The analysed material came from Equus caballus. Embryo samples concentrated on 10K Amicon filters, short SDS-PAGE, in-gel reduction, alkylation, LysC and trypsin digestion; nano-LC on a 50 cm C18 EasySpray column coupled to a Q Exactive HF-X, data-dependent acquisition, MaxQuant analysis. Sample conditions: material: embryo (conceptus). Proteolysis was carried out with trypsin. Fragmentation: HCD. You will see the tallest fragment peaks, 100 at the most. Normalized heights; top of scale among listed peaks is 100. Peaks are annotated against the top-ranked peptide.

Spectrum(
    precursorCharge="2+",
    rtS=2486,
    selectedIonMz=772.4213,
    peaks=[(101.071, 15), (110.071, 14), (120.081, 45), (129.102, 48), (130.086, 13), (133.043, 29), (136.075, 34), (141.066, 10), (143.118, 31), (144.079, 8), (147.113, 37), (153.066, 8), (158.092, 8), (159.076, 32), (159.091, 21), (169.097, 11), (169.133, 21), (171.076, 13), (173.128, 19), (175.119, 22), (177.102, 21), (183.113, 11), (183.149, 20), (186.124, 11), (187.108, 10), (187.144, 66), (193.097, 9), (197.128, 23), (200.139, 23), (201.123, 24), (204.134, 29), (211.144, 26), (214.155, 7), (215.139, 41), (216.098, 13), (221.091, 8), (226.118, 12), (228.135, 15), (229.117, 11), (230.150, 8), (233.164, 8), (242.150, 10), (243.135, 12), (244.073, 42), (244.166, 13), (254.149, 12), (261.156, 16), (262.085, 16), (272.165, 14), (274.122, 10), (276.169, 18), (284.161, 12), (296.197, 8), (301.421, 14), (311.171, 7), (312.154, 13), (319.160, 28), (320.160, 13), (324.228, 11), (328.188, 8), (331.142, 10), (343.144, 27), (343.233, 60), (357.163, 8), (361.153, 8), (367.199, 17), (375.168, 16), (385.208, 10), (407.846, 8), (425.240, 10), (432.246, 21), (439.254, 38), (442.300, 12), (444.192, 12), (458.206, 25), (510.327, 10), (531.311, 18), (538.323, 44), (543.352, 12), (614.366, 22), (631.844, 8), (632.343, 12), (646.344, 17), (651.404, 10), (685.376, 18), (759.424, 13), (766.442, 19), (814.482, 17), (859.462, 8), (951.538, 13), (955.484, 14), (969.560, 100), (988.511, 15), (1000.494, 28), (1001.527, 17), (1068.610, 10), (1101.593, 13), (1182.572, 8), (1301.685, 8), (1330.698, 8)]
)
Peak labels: 129.102 (y1-H2O+), 130.086 (y1-NH3+), 133.043 (imm. C(cam)), 147.113 (y1+), 186.124 (y2-H2O+), 187.108 (y2-NH3+), 187.144 (a2+), 197.128 (b2-H2O+), 204.134 (y2+), 215.139 (b2+), 319.160 (y3+), 324.228 (internal-PII), 328.188 (internal-IDV), 343.144 (internal-C(+57.02)TV-H2O), 361.153 (internal-C(+57.02)TV), 375.168 (b3+), 385.208 (internal-VIN(+0.98)G), 432.246 (y4+), 439.254 (internal-PIID), 458.206 (b4-H2O+), 531.311 (y5+), 538.323 (internal-PIIDV), 646.344 (y6+), 651.404 (internal-PIIDVI), 759.424 (y7+), 969.560 (y9+)
Call: TIC(+57.02)TVPIIDVIN(+0.98)GK
P(correct): 99%
Molecular formula: C68H118N16O22S; Intensity explained: 38%; Backbone bonds with an ion: 10 of 13; Source protein: Polypeptide N-acetylgalactosaminyltransferase (GALNT7, A0A9L0TI41); Organism: Equus caballus; Precursor neutral mass: 1542.828 Da; Order not shown by the fragments: T1-I2, T4-V5, P6-I7